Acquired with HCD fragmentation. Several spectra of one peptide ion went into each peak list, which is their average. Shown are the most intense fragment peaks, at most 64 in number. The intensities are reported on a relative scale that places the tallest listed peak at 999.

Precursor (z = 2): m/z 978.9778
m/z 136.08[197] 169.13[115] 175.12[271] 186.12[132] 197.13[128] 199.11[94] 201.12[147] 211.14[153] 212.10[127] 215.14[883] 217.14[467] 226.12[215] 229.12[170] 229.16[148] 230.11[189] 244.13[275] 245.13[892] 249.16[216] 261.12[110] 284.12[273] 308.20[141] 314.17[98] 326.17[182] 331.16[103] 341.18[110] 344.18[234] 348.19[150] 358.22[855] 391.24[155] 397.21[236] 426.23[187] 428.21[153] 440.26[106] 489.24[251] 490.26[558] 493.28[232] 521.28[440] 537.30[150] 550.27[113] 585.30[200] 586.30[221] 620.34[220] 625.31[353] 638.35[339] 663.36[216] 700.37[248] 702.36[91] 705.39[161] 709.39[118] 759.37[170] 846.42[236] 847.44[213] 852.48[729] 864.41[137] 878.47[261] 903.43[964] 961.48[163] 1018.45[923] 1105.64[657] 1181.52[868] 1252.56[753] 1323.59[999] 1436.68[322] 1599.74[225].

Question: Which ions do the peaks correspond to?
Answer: 175.12 -> y1, 702.36 -> y7, 759.37 -> y8, 903.43 -> y10, 1018.45 -> y11, 1181.52 -> y12, 1252.56 -> y13, 1323.59 -> y14, 1436.68 -> y15, 1599.74 -> y16, 245.13 -> b2, 358.22 -> b3, 521.28 -> b4, 217.14 -> a2, 493.28 -> a4, 201.12 -> internal VE-28, 229.12 -> internal VE, 348.19 -> internal YIA, 136.08 -> imm(Y)

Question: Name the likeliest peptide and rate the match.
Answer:
- MIIYIAAYN(deam)GSGGQGGVER | 99%

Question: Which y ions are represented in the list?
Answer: y1, y7, y8, y10, y11, y12, y13, y14, y15 and y16.